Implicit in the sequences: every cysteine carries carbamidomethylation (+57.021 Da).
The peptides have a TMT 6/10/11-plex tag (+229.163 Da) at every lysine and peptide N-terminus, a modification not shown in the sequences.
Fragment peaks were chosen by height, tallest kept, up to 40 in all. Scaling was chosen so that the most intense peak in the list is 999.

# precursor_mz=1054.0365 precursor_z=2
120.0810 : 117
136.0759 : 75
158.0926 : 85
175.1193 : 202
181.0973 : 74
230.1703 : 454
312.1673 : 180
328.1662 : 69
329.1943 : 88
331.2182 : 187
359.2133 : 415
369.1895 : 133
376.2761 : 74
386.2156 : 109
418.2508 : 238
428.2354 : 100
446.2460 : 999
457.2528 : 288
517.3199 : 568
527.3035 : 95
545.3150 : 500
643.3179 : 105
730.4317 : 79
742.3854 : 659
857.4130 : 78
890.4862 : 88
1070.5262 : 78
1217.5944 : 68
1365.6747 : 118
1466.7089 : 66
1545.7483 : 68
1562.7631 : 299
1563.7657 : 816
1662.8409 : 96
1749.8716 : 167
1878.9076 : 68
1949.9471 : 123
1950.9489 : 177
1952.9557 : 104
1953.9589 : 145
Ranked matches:
* ESVPTFFNVDVGEAGPGR (99%)
PTMs: only the fixed ones | Precursor mass error: -0.0 ppm | Cleavages seen: 12 of 17 | Protein: Filamin-A (cher, Q9VEN1) | Location: 1045-1062 | Organism: Drosophila melanogaster | Stretches of unproven order: P4-F6, N8-V9, G12-E13, P16-G17
Explained peaks: immonium F at 120.0810, y1-NH3+ at 158.0926, y1+ at 175.1193, cleaved tag at 230.1703, y3-NH3+ at 312.1673, y3+ at 329.1943, a1+ at 331.2182, b1+ at 359.2133, y4-NH3+ at 369.1895, y4+ at 386.2156, a2+ at 418.2508, b2-H2O+ at 428.2354, b2+ at 446.2460, y5+ at 457.2528, a3+ at 517.3199, b3-H2O+ at 527.3035, b3+ at 545.3150, y7+ at 643.3179, y8+ at 742.3854, y9+ at 857.4130, b6+ at 890.4862, y11+ at 1070.5262, y12+ at 1217.5944, y15-NH3+ at 1545.7483, y15+ at 1562.7631

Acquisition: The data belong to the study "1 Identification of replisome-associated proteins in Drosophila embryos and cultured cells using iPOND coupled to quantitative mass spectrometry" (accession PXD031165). The sample analysed here came from Drosophila melanogaster. The sample: extract: iPOND streptavidin pull-down of EdU-labelled nascent chromatin; multiplexed conditions: EdU pulse and thymidine chase replicates. Cleavage enzyme: trypsin. The fragmentation method was HCD.